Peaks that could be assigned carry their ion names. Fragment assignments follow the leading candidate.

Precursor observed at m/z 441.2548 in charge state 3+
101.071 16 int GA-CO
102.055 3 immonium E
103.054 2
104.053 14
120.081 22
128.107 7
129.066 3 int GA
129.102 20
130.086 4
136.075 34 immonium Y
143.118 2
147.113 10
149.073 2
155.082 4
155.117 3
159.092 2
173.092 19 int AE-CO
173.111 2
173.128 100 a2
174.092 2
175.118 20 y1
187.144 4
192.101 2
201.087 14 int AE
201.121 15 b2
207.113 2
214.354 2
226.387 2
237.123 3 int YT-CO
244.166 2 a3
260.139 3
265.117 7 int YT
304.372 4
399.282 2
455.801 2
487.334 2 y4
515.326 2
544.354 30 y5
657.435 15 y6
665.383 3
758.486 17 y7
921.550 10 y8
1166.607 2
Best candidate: TVAEYTLGALKR
Reliability: 0.99
Elemental formula: C59H100N16O18; Theoretical neutral mass: 1320.7402 Da; Explained intensity: 71%; Backbone bonds with an ion: 7 of 11; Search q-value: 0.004; Order taken from the database: T1-V2, A3-E4, A9-K11

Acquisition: Sample origin: Prorocentrum donghaiense. Recorded for this sample: material: cells (field phytoplankton); setting: coastal sea, dinoflagellate bloom area; extract: tryptic peptides, high-pH reversed-phase fraction. Protein cleavage by trypsin. Recorded with HCD fragmentation (instrument: Q Exactive HF).